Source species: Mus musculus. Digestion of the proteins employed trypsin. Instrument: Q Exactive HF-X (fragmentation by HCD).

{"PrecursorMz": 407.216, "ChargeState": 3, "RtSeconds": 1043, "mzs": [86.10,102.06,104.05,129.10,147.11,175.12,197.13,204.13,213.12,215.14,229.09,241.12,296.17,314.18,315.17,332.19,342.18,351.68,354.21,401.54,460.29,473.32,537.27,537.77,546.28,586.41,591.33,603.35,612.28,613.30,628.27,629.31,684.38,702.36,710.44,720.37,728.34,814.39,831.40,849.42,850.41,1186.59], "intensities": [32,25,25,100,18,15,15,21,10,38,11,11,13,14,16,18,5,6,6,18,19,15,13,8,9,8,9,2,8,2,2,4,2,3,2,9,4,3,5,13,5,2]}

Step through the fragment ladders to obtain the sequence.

The 3+ precursor ion, m/z 407.216, has neutral mass 1218.626 Da.

y ions: C-terminus first, starting mass water plus a proton (19.018):
y1 147.11: +128.09 = K
y2 204.13: +57.02 = G
y3 332.19: +128.06 = Q
y4 460.29: +128.10 = K
y5 591.33: +131.04 = M
y6 720.37: +129.04 = E
y7 849.42: +129.05 = E
Mass difference, last y ion to MH+: 370.21 = a gap of unknown composition

These steps get as far as <370.21>EEMKQGK, leaving the gaps open.

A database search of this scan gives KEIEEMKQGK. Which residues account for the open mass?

370.21 Da is KEI, whose residues add up to 370.222.
Calculated mass 1218.628 Da; observed 1218.626 Da.

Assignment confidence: confident
Peak identities:
* 129.10 = y1-H2O
* 86.10 = immonium L/I
* 104.05 = immonium M
* 102.06 = immonium E
* 204.13 = y2
* 460.29 = y4
* 332.19 = y3
* 401.54 = prec-NH3^3+
* 147.11 = y1
* 315.17 = y3-NH3
* 314.18 = y3-H2O
* 849.42 = y7
* 537.27 = b9^2+
* 296.17 = y5^2+
* 241.12 = b2-NH3
* 720.37 = y6
* 546.28 = y9^2+
* 591.33 = y5
* 537.77 = y9-NH3^2+
* 354.21 = b3-NH3
* 351.68 = y6-H2O^2+
* 831.40 = y7-H2O
* 629.31 = b5
* 702.36 = y6-H2O